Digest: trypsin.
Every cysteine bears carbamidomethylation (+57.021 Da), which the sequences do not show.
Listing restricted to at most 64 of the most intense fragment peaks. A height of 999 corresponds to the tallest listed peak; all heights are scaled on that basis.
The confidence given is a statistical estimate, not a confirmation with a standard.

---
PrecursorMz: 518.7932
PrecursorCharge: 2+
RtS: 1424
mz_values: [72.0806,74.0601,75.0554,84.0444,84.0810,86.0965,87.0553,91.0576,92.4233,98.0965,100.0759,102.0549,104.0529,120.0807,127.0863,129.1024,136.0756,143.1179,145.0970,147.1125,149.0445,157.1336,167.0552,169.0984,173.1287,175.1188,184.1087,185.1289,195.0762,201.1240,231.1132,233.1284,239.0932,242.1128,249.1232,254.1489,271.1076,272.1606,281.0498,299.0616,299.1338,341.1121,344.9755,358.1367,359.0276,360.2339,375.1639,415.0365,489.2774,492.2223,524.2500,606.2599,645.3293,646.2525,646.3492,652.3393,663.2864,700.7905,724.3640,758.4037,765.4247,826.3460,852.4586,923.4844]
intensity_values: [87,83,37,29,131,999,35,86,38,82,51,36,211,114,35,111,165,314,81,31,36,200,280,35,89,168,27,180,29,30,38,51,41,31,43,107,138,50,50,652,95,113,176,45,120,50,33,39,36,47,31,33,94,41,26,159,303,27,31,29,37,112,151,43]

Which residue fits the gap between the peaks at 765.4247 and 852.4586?
Gap 87.0339: serine (S), residue mass 87.0320.

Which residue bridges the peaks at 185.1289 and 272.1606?
Measured gap 87.0317 versus residue mass 87.0320: a match to serine (S).

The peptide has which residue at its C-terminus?
K (lysine).

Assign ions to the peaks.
[(147.1125, "y(1) +K"), (360.2339, "y(3) +GR"), (489.2774, "y(4) +E"), (652.3393, "y(5) +Y"), (765.4247, "y(6) +L"), (852.4586, "y(7) +S"), (923.4844, "y(8) +A"), (185.1289, "b(2) +LA"), (272.1606, "b(3) +S"), (129.1024, "y(1)-H2O"), (254.1489, "b(3)-H2O"), (157.1336, "a(2)"), (84.0444, "E-H2O immonium"), (84.0810, "K-NH3 immonium"), (86.0965, "L/I immonium"), (102.0549, "E immonium"), (136.0756, "Y immonium")]

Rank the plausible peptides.
LASLYEGRK, high, 99%

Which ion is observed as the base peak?
Peak m/z 86.0965 -> L/I immonium: the immonium ion of leucine or isoleucine.

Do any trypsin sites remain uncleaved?
1, namely after R8.

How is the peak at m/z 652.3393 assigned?
Peak m/z 652.3393 -> y(5): the last 5 residues (YEGRK), charge 1+.

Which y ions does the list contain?
y1, y3, y4, y5, y6, y7 and y8.